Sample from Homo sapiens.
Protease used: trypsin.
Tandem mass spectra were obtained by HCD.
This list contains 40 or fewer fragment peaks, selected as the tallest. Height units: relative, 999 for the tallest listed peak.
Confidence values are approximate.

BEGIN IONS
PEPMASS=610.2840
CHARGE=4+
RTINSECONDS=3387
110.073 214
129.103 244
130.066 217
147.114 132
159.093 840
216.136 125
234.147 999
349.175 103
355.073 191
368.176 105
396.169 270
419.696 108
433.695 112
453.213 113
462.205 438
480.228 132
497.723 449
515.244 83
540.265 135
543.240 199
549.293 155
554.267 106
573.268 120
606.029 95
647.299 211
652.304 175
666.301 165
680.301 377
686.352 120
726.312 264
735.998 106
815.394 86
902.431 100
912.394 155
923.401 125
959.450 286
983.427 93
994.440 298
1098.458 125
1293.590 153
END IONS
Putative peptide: [Gln->pyro-Glu]-QFHFHWGAIDAWGSEHTVDSK (99%)
Modified residues: cyclisation to pyroglutamate on the N-terminus | Monoisotopic mass: 2437.0876 Da | Precursor error: +7.9 ppm | Matched intensity: 84% | Bonds covered: 16 of 20 | Precursor neutral mass: 2437.107 Da | Stretches of unproven order: Q1-H3, D10-A11, T17-V18
Assignments:
Imm-H	110.073
y1-H2O	129.103
y1	147.114
Imm-W	159.093
y2-H2O	216.136
y2	234.147
y3	349.175
a3	368.176
b3	396.169
b6^2	433.695
int(HTVD)	453.213
b7^2	462.205
y9^2	480.228
b8^2	497.723
a4	515.244
b4	543.240
y5	549.293
b9^2	554.267
y10^2	573.268
parent-NH3^4	606.029
b11^2	647.299
a5	652.304
y12^2	666.301
b5	680.301
y6	686.352
y7	815.394
y8	902.431
b7	923.401
y9	959.450
b8	994.440
b11	1293.590